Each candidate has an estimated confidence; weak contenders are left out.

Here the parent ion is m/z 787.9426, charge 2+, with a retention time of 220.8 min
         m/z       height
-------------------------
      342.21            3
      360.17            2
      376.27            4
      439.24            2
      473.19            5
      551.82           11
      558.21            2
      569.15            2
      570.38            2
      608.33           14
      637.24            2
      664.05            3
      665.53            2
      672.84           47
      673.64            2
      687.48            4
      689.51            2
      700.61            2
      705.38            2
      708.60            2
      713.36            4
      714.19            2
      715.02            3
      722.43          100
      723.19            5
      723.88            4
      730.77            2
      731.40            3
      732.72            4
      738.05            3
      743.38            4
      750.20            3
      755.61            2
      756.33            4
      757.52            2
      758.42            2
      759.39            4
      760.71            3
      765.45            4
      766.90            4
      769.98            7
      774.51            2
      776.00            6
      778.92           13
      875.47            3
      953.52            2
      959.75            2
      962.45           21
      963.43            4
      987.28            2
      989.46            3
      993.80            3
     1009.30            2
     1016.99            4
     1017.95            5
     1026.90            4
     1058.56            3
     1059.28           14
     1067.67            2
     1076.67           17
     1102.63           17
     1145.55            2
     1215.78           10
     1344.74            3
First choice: (tmt)-SIQESTGGIIEVL - 0.90
Modifications: a TMT 6/10/11-plex tag on the N-terminus
Elemental formula: C66[13C]4H120N15[15N]O24
Precursor error: -3.8 ppm
Intensity explained: 17%
Bond coverage: 8 of 12
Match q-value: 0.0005
Species: Rattus norvegicus
Observed mass: 1573.871 Da
Cleavage: one end was not made by the enzyme
Stretches of unproven order: S1-I2, Q3-E4, V12-L13
Matched peaks:
| m/z | ion |
|---|---|
| 342.21 | y3-H2O |
| 360.17 | y3 |
| 473.19 | y4 |
| 687.48 | b4 |
| 700.61 | y7 |
| 756.33 | b5-H2O |
| 774.51 | b5 |
| 778.92 | p-H2O^2+ |
| 875.47 | b6 |
| 989.46 | b8 |
| 1102.63 | b9 |
| 1145.55 | y11 |
| 1215.78 | b10 |
| 1344.74 | b11 |

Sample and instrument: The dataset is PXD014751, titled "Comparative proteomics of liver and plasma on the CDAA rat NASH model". Organism of origin: Rattus norvegicus. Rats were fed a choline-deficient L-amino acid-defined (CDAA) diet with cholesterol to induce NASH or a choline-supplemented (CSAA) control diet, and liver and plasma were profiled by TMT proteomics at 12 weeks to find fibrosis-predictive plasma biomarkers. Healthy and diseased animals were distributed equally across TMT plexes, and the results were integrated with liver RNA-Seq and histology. Sample conditions: strain: Han Wistar (RjHan:WI); time: 12 weeks on diet; diet: CDAA and CSAA animals mixed in one TMT plex. Enzyme used for proteolysis: trypsin. Instrument used: Orbitrap Fusion Lumos. Fragmentation used: CID. Fragment m/z values are accurate only to about 0.5.